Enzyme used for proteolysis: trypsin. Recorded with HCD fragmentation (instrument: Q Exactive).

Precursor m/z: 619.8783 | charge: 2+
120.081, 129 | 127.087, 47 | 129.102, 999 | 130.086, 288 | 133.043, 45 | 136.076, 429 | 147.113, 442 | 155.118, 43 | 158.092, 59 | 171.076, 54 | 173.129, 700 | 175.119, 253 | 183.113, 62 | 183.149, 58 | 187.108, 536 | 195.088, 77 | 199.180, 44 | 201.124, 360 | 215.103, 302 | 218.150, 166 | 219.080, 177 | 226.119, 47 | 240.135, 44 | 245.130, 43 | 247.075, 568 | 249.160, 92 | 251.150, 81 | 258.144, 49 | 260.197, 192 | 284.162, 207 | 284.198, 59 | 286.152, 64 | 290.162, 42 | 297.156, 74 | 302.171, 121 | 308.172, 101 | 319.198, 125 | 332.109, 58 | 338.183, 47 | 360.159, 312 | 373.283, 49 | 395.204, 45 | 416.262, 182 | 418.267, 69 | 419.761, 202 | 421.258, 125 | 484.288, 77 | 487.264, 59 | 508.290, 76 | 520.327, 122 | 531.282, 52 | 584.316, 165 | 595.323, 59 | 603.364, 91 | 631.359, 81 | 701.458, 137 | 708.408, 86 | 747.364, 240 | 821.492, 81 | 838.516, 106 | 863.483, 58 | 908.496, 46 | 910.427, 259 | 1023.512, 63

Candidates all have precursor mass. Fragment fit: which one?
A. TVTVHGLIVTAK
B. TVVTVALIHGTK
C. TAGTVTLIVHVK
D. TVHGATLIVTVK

Option A. Matching b and y ions: 12 for A, 4 for B, 2 for C and 4 for D.

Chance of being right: 99%
Identified fragments: y1-18 = 129.102; a2 = 173.129; y1 = 147.113; b2 = 201.124; y1-17 = 130.086; b3-18 = 284.162; y8(2+) = 419.761; y2 = 218.150; y7 = 701.458; y3 = 319.198; internal HGLI = 421.258; b3 = 302.171; y8 = 838.516; internal HGL = 308.172; b7 = 708.408; b8 = 821.492; y4 = 418.267; b2-18 = 183.113; internal GLI = 284.198; b6 = 595.323; internal TVH = 338.183; internal TVHG = 395.204